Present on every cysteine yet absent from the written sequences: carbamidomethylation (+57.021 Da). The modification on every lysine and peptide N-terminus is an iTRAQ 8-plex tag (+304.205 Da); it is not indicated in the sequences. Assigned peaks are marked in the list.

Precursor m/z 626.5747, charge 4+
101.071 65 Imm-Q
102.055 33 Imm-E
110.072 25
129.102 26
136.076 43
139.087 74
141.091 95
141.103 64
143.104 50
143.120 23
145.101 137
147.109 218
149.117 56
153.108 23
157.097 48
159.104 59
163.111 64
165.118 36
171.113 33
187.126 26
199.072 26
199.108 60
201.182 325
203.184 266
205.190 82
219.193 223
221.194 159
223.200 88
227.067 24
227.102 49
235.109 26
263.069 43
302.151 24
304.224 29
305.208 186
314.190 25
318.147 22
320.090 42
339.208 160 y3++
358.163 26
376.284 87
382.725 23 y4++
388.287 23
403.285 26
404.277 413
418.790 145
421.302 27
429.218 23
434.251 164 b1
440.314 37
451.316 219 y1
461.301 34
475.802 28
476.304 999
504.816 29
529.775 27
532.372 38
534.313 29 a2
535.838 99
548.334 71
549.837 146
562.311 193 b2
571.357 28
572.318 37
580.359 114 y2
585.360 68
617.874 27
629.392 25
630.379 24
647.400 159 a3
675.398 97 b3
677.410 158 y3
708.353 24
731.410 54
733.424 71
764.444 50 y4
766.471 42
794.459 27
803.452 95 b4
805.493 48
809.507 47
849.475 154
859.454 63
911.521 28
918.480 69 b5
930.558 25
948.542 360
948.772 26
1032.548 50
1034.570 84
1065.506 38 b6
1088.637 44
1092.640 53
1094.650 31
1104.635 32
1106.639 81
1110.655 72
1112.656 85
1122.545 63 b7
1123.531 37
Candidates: {"EQLQDM(+15.99)GLEDLFSPEK": "almost certain, 99%"}
Mods: oxidation on M6 | Calculated mass: 2502.2773 Da | Share of listed intensity explained: 20% | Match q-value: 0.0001 | Order taken from the database: L8-F12

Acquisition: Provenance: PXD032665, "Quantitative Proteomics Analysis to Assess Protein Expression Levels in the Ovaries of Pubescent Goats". The sample originates from Capra hircus. Sample details: strain: Anhui white goat; material: ovary; itraq mix: prepubertal and pubertal ovaries. The proteins were cleaved with trypsin. Note that the instrument was Q Exactive HF.